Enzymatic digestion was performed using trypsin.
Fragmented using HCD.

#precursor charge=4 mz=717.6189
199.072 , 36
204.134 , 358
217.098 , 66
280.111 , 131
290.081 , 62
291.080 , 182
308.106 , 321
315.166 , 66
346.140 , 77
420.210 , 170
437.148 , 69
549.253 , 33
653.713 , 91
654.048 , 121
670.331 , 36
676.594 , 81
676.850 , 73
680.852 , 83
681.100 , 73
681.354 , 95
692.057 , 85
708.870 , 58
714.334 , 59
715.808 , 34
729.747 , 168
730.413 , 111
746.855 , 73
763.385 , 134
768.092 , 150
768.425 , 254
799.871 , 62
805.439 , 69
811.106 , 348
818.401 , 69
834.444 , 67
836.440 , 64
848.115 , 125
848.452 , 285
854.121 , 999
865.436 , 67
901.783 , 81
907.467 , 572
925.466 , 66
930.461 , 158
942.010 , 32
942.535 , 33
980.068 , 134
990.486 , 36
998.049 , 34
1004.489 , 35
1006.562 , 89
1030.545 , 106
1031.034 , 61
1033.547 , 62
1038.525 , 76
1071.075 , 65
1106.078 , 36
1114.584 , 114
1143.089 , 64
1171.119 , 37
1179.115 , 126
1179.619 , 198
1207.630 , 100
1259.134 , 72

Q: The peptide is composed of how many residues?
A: 24 residues long.

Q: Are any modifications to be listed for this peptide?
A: Yes. On the peptide: carbamidomethylation on C2.

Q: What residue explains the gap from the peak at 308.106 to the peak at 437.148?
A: The residue matching the gap of 129.042 is glutamate (E), residue mass 129.043.

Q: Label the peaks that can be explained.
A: 204.134 = y2, 420.210 = y4, 549.253 = y5, 763.385 = y7, 1179.619 = y11, 980.068 = y17++, 653.713 = y17+++, 692.057 = y18+++, 729.747 = y19+++, 768.092 = y20+++, 811.106 = y21+++, 854.121 = y22+++, 907.467 = y23+++, 680.852 = y23++++, 308.106 = b2, 437.148 = b3, 315.166 = y3-H2O, 1207.630 = y21-NH3++, 1259.134 = b21-H2O++, 280.111 = a2, 290.081 = internal-C[+57.0215]E, 654.048 = y17+++ isotope, 681.100 = y23++++ isotope, 681.354 = y23++++ 2nd isotope, 768.425 = y20+++ isotope

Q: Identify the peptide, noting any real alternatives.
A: FC[+57.0215]EEDIDQILLRRTTTITIESEGK (high)